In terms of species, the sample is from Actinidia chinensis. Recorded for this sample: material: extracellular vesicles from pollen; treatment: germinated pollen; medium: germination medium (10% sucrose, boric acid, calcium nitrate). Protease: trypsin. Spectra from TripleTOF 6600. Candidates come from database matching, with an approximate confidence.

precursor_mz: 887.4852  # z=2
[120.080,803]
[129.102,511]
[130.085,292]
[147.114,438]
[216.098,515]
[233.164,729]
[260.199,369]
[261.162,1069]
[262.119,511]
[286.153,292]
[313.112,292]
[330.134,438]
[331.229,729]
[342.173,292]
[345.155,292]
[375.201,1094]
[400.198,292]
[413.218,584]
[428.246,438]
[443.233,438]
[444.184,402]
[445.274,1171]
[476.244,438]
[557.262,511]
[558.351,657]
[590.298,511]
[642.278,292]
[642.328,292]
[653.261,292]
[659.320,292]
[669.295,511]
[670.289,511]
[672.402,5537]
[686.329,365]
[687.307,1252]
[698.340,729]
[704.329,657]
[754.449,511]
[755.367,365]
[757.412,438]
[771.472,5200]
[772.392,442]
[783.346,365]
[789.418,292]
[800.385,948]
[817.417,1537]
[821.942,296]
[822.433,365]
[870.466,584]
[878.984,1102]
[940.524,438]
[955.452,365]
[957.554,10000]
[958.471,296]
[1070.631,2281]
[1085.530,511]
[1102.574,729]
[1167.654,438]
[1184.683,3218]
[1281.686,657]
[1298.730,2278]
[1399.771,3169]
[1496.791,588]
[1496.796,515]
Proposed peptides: {"IFNTNNLWVNLNAIK": "99%"}
Chemical formula: C82H128N22O22
Monoisotopic mass: 1772.9574 Da
Mass error: -0.8 ppm
Bonds covered: 13 of 14
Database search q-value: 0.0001
Measured neutral mass: 1772.956 Da
Residues the ladder does not order: I1-F2
Interpreted peaks:
[120.080,803] Imm-F
[129.102,511] y1-H2O
[130.085,292] y1-NH3
[147.114,438] y1
[216.098,515] internal NT
[233.164,729] a2
[260.199,369] y2
[261.162,1069] b2
[262.119,511] internal FN
[286.153,292] internal WV
[313.112,292] unknown
[330.134,438] unknown
[331.229,729] y3
[342.173,292] unknown
[345.155,292] unknown
[375.201,1094] b3
[400.198,292] internal WVN
[413.218,584] internal NLNA
[428.246,438] y4-NH3
[443.233,438] unknown
[444.184,402] internal NTNN
[445.274,1171] y4
[476.244,438] b4
[557.262,511] unknown
[558.351,657] y5
[590.298,511] b5
[642.278,292] unknown
[642.328,292] unknown
[653.261,292] unknown
[659.320,292] unknown
[669.295,511] unknown
[670.289,511] unknown
[672.402,5537] y6
[686.329,365] b6-H2O
[687.307,1252] b6-NH3
[698.340,729] unknown
[704.329,657] b6
[754.449,511] y7-NH3
[755.367,365] unknown
[757.412,438] y13^2
[771.472,5200] y7
[772.392,442] unknown
[783.346,365] unknown
[789.418,292] unknown
[800.385,948] b7-NH3
[817.417,1537] b7
[821.942,296] y14-H2O^2
[822.433,365] y14-NH3^2
[870.466,584] unknown
[878.984,1102] precursor-NH3^2
[940.524,438] y8-NH3
[955.452,365] unknown
[957.554,10000] y8
[958.471,296] unknown
[1070.631,2281] y9
[1085.530,511] b9-NH3
[1102.574,729] b9
[1167.654,438] y10-NH3
[1184.683,3218] y10
[1281.686,657] y11-NH3
[1298.730,2278] y11
[1399.771,3169] y12
[1496.791,588] b13-H2O
[1496.796,515] unknown